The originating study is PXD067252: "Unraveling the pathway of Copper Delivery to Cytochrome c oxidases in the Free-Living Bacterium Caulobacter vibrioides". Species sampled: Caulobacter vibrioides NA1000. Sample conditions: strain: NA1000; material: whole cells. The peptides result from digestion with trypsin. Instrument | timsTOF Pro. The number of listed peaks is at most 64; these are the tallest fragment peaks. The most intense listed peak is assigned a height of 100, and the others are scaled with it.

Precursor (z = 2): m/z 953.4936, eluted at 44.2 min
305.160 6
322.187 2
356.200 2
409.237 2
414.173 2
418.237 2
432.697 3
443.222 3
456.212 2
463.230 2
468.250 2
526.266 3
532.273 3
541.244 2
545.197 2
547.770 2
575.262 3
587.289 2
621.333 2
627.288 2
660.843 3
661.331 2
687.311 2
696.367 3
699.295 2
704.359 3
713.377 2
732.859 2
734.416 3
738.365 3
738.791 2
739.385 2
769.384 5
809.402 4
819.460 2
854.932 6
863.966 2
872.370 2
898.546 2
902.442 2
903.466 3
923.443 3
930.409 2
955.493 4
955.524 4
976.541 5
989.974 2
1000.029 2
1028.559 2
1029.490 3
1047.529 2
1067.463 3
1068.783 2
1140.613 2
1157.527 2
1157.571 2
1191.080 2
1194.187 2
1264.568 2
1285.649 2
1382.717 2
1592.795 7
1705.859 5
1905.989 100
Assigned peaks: [(322.187, "y2"), (621.333, "y5"), (734.416, "y6"), (976.541, "y8"), (1285.649, "b11"), (305.160, "y2-NH3"), (1905.989, "precursor")]
Top hit: VVLGC(cam)THYEIIADIFR (90%)
Modifications: carbamidomethylation on C5
Monoisotopic mass: 1904.9819 Da
Cleavages seen: 4 of 15
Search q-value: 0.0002
From protein: Glutamate racemase (murI, A0A0H3CCL4)
Species: Caulobacter vibrioides
Precursor neutral mass: 1904.973 Da
Order taken from the database: V1-Y8, E9-I10, A12-I14, F15-R16